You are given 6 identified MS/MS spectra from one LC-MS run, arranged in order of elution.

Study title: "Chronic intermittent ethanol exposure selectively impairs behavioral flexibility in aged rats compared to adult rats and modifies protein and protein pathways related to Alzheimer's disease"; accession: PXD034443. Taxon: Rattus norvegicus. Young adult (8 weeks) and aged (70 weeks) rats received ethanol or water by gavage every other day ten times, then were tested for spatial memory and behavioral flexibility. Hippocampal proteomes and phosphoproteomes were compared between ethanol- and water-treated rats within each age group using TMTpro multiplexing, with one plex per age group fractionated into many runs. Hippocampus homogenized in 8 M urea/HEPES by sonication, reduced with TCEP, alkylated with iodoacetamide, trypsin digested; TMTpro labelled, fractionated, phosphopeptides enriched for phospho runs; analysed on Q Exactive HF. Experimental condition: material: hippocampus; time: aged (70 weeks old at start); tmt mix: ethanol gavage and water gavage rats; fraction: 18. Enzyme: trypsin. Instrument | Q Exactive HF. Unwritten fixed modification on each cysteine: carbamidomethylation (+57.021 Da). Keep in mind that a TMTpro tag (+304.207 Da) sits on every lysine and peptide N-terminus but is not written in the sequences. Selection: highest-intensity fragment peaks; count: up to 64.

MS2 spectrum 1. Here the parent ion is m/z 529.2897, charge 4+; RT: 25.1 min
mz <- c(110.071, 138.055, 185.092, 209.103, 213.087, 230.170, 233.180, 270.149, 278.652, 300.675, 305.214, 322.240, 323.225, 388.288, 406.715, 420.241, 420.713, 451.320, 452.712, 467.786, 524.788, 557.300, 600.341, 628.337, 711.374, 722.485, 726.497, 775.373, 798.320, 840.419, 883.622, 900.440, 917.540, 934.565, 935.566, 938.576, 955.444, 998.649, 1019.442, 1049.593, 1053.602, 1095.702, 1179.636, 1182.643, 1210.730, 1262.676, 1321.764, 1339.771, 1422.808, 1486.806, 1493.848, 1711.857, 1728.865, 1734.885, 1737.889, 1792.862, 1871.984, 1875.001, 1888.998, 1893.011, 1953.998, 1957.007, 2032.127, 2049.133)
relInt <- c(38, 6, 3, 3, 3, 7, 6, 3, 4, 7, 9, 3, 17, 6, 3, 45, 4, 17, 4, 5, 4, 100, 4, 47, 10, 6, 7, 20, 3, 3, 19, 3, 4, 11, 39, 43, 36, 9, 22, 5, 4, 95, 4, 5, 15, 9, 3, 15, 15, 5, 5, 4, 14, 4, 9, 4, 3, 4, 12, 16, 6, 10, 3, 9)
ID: DHAM[+15.9949]EDPDKK 0.99
Elemental formula: C72[13C]21H151N17[15N]6O29S | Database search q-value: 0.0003 | Protein match: (E3-independent) E2 ubiquitin-conjugating enzyme (Ube2o, A0A8I6A0W6)
Annotation:
451.320 y1
883.622 y2
998.649 y3
1095.702 y4
1210.730 y5
1339.771 y6
1486.806 y7
420.241 b1
557.300 b2
628.337 b3
775.373 b4
452.712 b5²⁺
1019.442 b6
1321.764 y6-H2O
1422.808 y7-CH4SO
1493.848 y8-CH4SO
270.149 b2-H2O²⁺
711.374 b4-CH4SO
840.419 b5-CH4SO
955.444 b6-CH4SO
600.341 a3
524.788 prec-H2O⁴⁺
185.092 internal DP-CO
209.103 internal HA
213.087 internal DP
110.071 imm H
305.214 intact tag

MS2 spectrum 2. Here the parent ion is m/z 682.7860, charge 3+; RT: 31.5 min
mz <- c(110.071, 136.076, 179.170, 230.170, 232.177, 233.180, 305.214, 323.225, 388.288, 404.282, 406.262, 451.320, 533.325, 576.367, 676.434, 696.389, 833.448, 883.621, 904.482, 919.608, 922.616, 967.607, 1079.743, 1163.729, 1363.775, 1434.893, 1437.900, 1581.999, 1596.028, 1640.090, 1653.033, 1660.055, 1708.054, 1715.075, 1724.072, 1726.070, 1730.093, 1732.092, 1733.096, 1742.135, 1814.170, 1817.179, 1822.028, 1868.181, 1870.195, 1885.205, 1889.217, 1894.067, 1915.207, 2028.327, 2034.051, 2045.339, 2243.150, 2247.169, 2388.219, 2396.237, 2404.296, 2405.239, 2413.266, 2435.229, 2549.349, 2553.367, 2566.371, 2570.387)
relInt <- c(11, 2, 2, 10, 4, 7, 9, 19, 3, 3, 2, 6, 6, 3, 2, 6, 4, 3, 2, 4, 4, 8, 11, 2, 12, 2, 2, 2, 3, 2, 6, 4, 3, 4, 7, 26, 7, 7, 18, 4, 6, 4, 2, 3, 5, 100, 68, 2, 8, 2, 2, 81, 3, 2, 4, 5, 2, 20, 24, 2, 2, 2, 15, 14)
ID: TKEPVKK 0.90
Elemental formula: C69[13C]28H168N14[15N]8O23 | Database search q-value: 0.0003
Annotation:
451.320 y1
883.621 y2
1079.743 y4
406.262 b1
967.607 b3
1163.729 b5
1596.028 b6
305.214 intact tag

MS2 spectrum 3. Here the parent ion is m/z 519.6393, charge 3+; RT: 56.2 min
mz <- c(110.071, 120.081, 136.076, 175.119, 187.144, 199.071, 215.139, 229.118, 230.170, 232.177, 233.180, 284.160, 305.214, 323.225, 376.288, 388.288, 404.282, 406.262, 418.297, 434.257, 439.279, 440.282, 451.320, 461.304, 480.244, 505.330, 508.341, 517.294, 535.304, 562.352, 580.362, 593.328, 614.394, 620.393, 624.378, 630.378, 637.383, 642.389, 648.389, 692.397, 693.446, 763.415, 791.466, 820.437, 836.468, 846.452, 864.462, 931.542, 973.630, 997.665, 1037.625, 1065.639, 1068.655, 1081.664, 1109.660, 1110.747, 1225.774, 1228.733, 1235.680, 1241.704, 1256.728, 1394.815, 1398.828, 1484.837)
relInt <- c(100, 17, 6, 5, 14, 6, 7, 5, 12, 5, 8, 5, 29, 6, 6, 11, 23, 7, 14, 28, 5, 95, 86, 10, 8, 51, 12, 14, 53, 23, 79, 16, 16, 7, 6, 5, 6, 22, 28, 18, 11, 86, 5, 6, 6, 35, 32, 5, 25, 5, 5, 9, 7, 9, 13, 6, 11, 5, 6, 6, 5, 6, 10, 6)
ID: ETLDTLEK 0.99
Elemental formula: C56[13C]14H119N11[15N]4O23 | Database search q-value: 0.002 | Protein match: Nardilysin (Nrdc, P47245)
Annotation:
451.320 y1
580.362 y2
693.446 y3
434.257 b1
535.304 b2
648.389 b3
763.415 b4
864.462 b5
562.352 y2-H2O
517.294 b2-H2O
630.378 b3-H2O
846.452 b5-H2O
406.262 a1
620.393 a3
836.468 a5
187.144 internal TL-CO
215.139 internal TL
229.118 internal LD
305.214 intact tag

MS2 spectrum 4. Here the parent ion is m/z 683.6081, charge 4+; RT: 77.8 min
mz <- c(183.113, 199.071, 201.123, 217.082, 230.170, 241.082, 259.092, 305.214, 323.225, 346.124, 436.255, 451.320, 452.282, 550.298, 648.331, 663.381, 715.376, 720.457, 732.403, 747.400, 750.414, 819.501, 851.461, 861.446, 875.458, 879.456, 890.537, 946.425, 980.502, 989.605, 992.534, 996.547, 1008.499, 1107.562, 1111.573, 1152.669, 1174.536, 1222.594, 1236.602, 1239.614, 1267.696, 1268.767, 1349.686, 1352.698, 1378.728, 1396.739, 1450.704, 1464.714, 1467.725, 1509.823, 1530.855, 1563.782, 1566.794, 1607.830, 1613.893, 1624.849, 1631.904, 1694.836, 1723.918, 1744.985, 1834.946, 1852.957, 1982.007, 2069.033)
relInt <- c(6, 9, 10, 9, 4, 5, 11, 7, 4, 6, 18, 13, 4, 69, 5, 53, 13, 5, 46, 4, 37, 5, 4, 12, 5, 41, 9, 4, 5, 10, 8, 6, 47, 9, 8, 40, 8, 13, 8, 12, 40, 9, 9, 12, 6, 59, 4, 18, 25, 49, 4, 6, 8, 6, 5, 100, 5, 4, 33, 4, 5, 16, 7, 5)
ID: MNLSEEVDLEDYVARPDK 0.99
Elemental formula: C106[13C]14H193N25[15N]4O40S | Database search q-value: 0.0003 | Protein match: 26S proteasome regulatory subunit 6B (Psmc4, Q63570)
Annotation:
451.320 y1
819.501 y4
890.537 y5
989.605 y6
1152.669 y7
1267.696 y8
1396.739 y9
1509.823 y10
1624.849 y11
1723.918 y12
1852.957 y13
1982.007 y14
436.255 b1
550.298 b2
663.381 b3
750.414 b4
879.456 b5
1008.499 b6
1107.562 b7
1222.594 b8
1464.714 b10
2069.033 b15
1378.728 y9-H2O
1607.830 y11-NH3
1834.946 y13-H2O
732.403 b4-H2O
861.446 b5-H2O
851.461 a5
980.502 a6
183.113 internal LS-H2O
199.071 internal SE-H2O
201.123 internal LS
217.082 internal SE
241.082 internal EE-H2O
259.092 internal EE
346.124 internal SEE
305.214 intact tag

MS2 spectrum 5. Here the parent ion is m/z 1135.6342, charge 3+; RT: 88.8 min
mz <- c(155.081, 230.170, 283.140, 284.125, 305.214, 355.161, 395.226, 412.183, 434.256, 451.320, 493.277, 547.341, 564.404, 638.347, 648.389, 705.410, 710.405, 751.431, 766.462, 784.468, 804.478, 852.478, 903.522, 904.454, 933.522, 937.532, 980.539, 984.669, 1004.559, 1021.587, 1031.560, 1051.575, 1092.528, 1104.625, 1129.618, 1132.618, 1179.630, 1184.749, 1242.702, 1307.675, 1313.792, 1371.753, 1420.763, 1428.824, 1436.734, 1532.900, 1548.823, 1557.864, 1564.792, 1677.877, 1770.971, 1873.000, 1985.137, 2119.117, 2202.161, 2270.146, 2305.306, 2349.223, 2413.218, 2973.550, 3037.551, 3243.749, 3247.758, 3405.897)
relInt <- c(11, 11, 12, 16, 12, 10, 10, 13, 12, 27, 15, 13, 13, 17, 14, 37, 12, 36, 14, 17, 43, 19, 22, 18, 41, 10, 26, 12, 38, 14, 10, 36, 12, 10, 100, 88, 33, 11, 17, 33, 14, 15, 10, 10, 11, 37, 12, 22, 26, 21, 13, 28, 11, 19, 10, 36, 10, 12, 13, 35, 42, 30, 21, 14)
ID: YLEVQYKPQVQIQMTYPLQGLTR 0.90
Elemental formula: C144[13C]14H252N34[15N]4O42S | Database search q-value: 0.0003 | Protein match: Cell adhesion molecule 1 (Cadm1, Q6AYP5)
Annotation:
784.468 y7
1179.630 y10
1307.675 y11
1420.763 y12
1548.823 y13
1873.000 y16
2305.306 y17
710.405 b3
937.532 b5
1532.900 b7
1985.137 b11
766.462 y7-H2O
1031.560 y9-NH3
305.214 intact tag

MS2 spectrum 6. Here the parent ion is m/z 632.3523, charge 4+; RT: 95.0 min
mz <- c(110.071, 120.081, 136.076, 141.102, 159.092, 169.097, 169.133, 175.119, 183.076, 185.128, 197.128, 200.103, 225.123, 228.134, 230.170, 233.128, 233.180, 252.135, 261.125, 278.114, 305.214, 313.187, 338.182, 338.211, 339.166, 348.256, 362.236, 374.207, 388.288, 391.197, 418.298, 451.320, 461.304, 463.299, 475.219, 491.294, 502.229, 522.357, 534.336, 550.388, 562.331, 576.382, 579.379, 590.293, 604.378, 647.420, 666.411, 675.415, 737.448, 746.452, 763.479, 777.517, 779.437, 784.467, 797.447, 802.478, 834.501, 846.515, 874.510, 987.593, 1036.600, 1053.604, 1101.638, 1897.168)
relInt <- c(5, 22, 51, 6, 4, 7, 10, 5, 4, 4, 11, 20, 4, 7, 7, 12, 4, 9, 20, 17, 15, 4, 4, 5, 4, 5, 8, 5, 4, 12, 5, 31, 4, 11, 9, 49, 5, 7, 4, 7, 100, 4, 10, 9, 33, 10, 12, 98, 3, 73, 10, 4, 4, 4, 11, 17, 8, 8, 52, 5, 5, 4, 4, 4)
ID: WLPTPATFPVYDPASGAK 0.99
Elemental formula: C108[13C]14H182N22[15N]4O31 | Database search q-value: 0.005 | Protein match: Succinate-semialdehyde dehydrogenase, mitochondrial (Aldh5a1, P51650)
Annotation:
451.320 y1
522.357 y2
579.379 y3
666.411 y4
737.448 y5
834.501 y6
491.294 b1
604.378 b2
802.478 b4
784.467 b4-H2O
1053.604 b7-H2O
463.299 a1
576.382 a2
475.219 internal PVYD
120.081 imm F
136.076 imm Y
159.092 imm W
305.214 intact tag